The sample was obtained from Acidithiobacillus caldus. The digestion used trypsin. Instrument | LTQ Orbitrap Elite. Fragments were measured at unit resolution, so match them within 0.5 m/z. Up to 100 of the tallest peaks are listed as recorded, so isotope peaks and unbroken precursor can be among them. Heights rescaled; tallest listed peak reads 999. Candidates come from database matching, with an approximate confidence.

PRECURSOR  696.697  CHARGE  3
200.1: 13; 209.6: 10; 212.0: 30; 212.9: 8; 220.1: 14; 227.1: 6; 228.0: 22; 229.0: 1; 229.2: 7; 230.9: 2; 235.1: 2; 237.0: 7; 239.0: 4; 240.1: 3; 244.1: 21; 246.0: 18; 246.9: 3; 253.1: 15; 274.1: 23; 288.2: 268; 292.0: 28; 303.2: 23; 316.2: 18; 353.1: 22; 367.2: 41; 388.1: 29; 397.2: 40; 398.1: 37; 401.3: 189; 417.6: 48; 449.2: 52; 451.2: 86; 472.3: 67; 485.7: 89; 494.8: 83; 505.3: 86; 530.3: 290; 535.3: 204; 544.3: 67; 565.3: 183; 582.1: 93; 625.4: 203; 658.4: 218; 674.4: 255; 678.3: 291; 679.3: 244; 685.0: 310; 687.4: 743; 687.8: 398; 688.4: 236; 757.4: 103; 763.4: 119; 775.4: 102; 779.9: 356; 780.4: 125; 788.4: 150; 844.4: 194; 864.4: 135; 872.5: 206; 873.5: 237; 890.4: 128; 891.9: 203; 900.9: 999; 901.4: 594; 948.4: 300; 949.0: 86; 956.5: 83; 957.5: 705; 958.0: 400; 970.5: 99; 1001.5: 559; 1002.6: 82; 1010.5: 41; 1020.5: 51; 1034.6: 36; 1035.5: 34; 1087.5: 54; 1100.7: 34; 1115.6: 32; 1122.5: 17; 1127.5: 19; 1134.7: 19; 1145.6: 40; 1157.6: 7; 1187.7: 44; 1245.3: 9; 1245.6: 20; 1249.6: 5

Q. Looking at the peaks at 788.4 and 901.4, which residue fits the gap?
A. gap=113.0; residue=leucine or isoleucine (L/I); residue mass=113.1

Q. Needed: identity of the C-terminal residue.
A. Arginine (R).

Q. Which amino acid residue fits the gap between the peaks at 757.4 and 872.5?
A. They sit 115.1 apart, and that matches aspartate (D) (residue mass 115.0).

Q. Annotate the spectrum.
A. y2 +LR = 288.2 | y3 +L = 401.3 | y4 +E = 530.3 | y5 +Q = 658.4 | y6 +V = 757.4 | y7 +D = 872.5 | y8 +E = 1001.5 | y9 +V = 1100.7 | y10 +S = 1187.7 | b7 = 788.4 | b8 +L = 901.4 | b8²⁺ = 451.2 | b9²⁺ +S = 494.8 | b10 +V = 1087.5 | b10²⁺ = 544.3 | b14²⁺ = 779.9 | b16²⁺ +EL = 900.9 | b17²⁺ +L = 957.5 | b3-NH3 = 367.2 | b9-H2O = 970.5 | b9-H2O²⁺ = 485.7 | b10-H2O²⁺ = 535.3 | b16-H2O²⁺ = 891.9 | b17-H2O²⁺ = 948.4 | a8 = 873.5 | y8 isotope = 1002.6

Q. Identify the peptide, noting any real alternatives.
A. RVQSGEMLSVEDVQELLR (secure)

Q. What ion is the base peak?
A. At m/z 900.9 the ion is b16²⁺, which denotes the first 16 residues (RVQSGEMLSVEDVQEL), charge 2+.

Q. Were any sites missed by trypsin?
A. Missed cleavage count: 1; located after R1.